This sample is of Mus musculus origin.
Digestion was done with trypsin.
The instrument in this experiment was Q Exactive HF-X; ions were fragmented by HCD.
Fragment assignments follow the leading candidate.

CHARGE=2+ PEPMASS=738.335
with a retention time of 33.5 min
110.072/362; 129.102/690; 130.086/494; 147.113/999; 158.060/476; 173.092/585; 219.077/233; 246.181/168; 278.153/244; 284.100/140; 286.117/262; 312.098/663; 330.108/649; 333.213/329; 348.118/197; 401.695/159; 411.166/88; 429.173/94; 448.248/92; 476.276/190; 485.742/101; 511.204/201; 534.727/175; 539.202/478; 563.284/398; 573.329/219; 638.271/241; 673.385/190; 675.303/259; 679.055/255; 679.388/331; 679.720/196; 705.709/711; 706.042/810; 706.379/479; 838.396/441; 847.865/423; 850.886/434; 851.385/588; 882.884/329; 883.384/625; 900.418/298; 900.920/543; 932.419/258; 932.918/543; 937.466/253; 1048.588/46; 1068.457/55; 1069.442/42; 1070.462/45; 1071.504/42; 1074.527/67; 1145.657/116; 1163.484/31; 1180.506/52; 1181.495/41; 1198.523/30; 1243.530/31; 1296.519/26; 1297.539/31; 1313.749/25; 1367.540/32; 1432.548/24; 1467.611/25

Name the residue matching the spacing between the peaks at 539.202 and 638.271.
It works out to 99.069, which fits valine (V) (residue mass 99.068).

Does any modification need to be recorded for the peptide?
Yes, this peptide has acetylation on the N-terminus.

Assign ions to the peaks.
m/z 147.113: y1
m/z 278.153: y2
m/z 563.284: y5
m/z 838.396: y8
m/z 937.466: y9
m/z 1074.527: y10
m/z 539.202: b4
m/z 638.271: b5
m/z 1198.523: b11
m/z 129.102: y1-18
m/z 130.086: y1-17
m/z 1180.506: b11-18
m/z 1181.495: b11-17
m/z 511.204: a4
m/z 110.072: immonium H

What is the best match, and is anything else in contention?
[+42.0106]-MNNHVSSTPSTMK 0.99

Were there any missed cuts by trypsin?
None present.

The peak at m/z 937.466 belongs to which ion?
The ion y9 accounts for m/z 937.466: the last 9 residues (VSSTPSTMK), charge 1+.

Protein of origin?
Fatty acid CoA ligase Acsl3 (Acsl3, Q9CZW4), residues 1 to 13.